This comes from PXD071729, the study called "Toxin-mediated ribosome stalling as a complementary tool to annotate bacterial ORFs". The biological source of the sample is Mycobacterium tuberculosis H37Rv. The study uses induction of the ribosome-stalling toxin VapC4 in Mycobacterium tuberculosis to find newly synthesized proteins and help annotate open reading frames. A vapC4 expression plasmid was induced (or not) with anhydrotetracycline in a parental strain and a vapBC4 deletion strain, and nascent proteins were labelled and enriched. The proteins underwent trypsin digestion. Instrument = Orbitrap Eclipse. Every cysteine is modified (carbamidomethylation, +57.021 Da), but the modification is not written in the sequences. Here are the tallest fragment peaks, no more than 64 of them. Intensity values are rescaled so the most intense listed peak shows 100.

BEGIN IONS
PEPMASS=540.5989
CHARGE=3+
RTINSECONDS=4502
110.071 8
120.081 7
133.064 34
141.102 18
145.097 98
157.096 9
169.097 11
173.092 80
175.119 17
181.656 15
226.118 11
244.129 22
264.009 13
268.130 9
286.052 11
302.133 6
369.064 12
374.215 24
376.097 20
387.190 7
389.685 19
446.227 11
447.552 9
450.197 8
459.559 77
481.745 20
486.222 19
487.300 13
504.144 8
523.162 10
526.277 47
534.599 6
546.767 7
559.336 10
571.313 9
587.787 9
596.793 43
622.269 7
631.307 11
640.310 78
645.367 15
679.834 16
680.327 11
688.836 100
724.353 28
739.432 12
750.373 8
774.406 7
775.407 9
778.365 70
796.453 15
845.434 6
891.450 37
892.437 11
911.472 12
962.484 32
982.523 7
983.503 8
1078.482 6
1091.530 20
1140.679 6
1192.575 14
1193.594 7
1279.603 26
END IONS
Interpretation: TAAPSTEALHDGFFR - 99%
Chemical formula: C72H106N20O23 | Bond coverage: 10 of 14 | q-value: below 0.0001 | Protein match: Phenyloxazoline synthase MbtB (mbtB, P9WQ63) | Order not fixed by the main ion series: T1-A2, H10-D11, G12-F14
Interpreted peaks: y(1) = 175.12, y(4) = 526.28, y(6) = 778.37, y(6)^2+ = 389.69, y(7) = 891.45, y(7)^2+ = 446.23, y(8) = 962.48, y(8)^2+ = 481.75, y(9) = 1091.53, y(10) = 1192.58, y(10)^2+ = 596.79, y(11) = 1279.60, y(11)^2+ = 640.31, y(12)^2+ = 688.84, y(12)^3+ = 459.56, y(13)^2+ = 724.35, b(2) = 173.09, b(3) = 244.13, y(10)-H2O^2+ = 587.79, y(11)-H2O^2+ = 631.31, y(12)-H2O^2+ = 679.83, y(12)-NH3^2+ = 680.33, b(3)-H2O = 226.12, a(2) = 145.10, precursor-H2O^3+ = 534.60, int. AP-CO = 141.10, int. AP = 169.10, int. TEA = 302.13, int. PSTEA = 486.22, immonium H = 110.07, immonium F = 120.08
Apparently also in the isolation window: SATQAAAATAESALGAAR (3+), giving y(4) = 374.22, y(5) = 487.30, y(7) = 645.37, y(8) = 774.41